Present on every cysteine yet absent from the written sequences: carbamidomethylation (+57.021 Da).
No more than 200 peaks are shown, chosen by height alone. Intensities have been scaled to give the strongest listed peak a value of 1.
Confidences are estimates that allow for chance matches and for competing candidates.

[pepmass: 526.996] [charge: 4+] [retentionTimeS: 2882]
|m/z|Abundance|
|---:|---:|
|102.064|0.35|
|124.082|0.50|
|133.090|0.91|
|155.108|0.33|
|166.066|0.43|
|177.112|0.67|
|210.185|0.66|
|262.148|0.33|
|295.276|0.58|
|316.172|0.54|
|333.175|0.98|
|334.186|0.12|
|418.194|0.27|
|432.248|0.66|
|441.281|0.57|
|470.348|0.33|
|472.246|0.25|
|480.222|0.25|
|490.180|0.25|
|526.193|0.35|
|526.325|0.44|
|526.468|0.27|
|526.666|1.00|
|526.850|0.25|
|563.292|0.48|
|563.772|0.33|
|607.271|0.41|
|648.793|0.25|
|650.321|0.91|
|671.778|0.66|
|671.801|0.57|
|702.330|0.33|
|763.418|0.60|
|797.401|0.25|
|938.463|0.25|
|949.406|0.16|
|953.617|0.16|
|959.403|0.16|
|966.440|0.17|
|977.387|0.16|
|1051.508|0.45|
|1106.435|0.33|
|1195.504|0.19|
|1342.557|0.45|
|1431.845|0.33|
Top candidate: VHTVRDEECSELSMVADK, 90%
Mods: only the fixed ones
Theoretical neutral mass: 2103.9565 Da
Observed mass: 2103.955 Da
Order not fixed by the main ion series: V1-S10, A16-K18
Fragment ions: y3 (333.175); y4 (432.248); y5 (563.292); b10^2 (607.271); y6 (650.321); b11^2 (671.778); parent^3 (702.330); y7 (763.418); b10-H2O (1195.504); b11 (1342.557)

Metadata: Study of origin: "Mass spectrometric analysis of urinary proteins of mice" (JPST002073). organism=Mus musculus. Experimental condition: material: urine. Proteolytic enzyme: trypsin. The instrument used was TripleTOF 5600.